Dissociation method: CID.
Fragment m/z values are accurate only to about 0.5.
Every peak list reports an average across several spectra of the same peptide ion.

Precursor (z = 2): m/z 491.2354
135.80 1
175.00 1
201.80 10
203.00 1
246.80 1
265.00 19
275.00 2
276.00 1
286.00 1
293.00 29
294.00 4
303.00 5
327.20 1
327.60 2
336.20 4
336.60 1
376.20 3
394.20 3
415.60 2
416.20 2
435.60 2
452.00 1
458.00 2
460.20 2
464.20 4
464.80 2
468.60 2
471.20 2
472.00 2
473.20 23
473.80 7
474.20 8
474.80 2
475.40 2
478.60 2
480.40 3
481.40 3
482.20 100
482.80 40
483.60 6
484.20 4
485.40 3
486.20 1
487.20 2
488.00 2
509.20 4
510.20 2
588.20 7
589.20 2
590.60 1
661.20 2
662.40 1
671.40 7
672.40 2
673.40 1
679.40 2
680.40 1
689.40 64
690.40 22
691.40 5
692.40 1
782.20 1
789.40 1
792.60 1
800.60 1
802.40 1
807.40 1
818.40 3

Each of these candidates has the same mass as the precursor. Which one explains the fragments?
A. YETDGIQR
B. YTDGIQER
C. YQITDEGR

(A)
Matched b and y fragment ions: 12 for A, 4 for B and 4 for C.

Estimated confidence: very strong
Ions assigned:
y2 +QR	303.00
y3 +I	416.20
y4 +G	473.20
y5 +D	588.20
y6 +T	689.40
y7 +E	818.40
b2 +YE	293.00
b3 +T	394.20
b4 +D	509.20
b6 +GI	679.40
y6-18	671.40
b2-18	275.00
b3-18	376.20
a2	265.00
precursor-18^2+	482.20
y5 isotope	589.20
y6 isotope	690.40